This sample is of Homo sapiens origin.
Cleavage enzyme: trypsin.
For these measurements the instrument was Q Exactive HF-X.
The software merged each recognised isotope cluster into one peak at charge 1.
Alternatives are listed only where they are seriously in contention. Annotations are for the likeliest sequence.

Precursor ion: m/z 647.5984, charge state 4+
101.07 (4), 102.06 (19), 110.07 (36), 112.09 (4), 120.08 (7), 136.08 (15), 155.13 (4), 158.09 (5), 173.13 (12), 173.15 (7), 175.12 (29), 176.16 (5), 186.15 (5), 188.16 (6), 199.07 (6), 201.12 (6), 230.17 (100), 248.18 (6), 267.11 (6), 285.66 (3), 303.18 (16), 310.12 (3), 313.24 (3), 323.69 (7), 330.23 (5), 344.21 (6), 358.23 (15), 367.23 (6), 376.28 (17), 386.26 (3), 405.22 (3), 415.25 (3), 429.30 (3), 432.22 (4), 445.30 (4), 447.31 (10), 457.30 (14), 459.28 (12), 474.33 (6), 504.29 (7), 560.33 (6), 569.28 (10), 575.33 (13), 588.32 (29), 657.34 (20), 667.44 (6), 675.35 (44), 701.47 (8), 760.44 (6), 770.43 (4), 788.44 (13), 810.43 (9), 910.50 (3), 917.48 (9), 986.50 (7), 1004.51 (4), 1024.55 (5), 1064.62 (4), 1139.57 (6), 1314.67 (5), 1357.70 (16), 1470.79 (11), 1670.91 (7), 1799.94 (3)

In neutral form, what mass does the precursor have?
The value is 2586.364 Da, the product of (m/z − 1.00728) and 4.

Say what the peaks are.
- 101.07: Q immonium
- 102.06: E immonium
- 110.07: H immonium
- 112.09: R-NH3 immonium
- 158.09: y1-NH3
- 173.13: int. SL-CO
- 175.12: y1
- 201.12: int. SL
- 230.17: whole tag
- 267.11: int. EH
- 303.18: y2
- 330.23: a1
- 358.23: b1
- 432.22: y3
- 445.30: int. SK(tmt)
- 459.28: b2
- 560.33: a3
- 569.28: y4
- 588.32: b3
- 657.34: b4-H2O
- 675.35: b4
- 760.44: a5
- 770.43: b5-H2O
- 788.44: b5
- 917.48: b6
- 986.50: b7-H2O
- 1004.51: b7
- 1357.70: y9
- 1470.79: y10
- 1670.91: y12
- 1799.94: y13

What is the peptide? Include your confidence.
(tmt)-QTESLESLLSK(tmt)SQEHEQR
Confidence: 0.99

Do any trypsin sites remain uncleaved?
1 missed: after K11.

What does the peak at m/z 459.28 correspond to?
Identity of m/z 459.28: b2 - the first 2 residues (QT), charge 1+.